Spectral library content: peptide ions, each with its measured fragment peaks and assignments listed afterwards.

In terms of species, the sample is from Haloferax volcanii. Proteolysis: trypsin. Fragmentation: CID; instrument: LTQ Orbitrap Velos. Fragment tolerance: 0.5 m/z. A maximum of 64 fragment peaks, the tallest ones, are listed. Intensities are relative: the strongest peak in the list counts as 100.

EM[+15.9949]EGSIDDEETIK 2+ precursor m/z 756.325
259.01, int 10.8 [b2-H2O+]; 324.11, int 3.3; 361.16, int 4.2 [y3+]; 381.16, int 4.0
388.14, int 4.2 [b3-H2O+]; 427.12, int 4.3; 445.19, int 12.3 [b4-H2O+]; 490.33, int 5.1 [y4+]
514.11, int 25.3; 515.20, int 4.7; 530.26, int 9.7; 531.32, int 3.1
532.28, int 11.9 [b5-H2O+]; 599.09, int 10.0; 600.12, int 3.9; 609.46, int 5.9
616.98, int 5.7; 618.41, int 8.7 [y11++]; 619.35, int 7.6 [y5+]; 627.16, int 23.3
645.34, int 7.3 [b6-H2O+]; 648.02, int 5.9; 649.00, int 3.2; 651.20, int 3.3
663.33, int 3.0 [b6+]; 700.46, int 4.2; 706.43, int 3.9; 712.35, int 6.4
715.46, int 7.9; 721.26, int 3.8; 724.63, int 4.5; 729.53, int 9.8
732.38, int 7.4; 733.42, int 5.6; 734.42, int 26.0 [y6+]; 735.48, int 4.3 [y6+ 13C]
737.62, int 12.0; 738.45, int 41.7; 739.43, int 5.2; 741.96, int 6.9
743.44, int 3.5; 744.33, int 3.2; 746.63, int 10.3; 747.43, int 9.8
831.37, int 5.9 [y7-H2O+]; 849.35, int 100.0 [y7+]; 850.40, int 18.3 [y7+ 13C]; 860.32, int 6.2
944.48, int 3.2 [y8-H2O+]; 962.47, int 43.2 [y8+]; 963.47, int 8.5 [y8+ 13C]; 973.52, int 3.3
980.48, int 5.2; 981.47, int 3.1; 1049.58, int 14.6 [y9+]; 1050.56, int 4.6 [y9+ 13C]
1060.69, int 3.7; 1106.61, int 16.2 [y10+]; 1107.59, int 4.7 [y10+ 13C]; 1148.69, int 3.9
1217.81, int 3.3; 1235.60, int 14.2 [y11+]; 1236.66, int 5.0 [y11+ 13C]; 1329.52, int 9.1
Probability: 0.99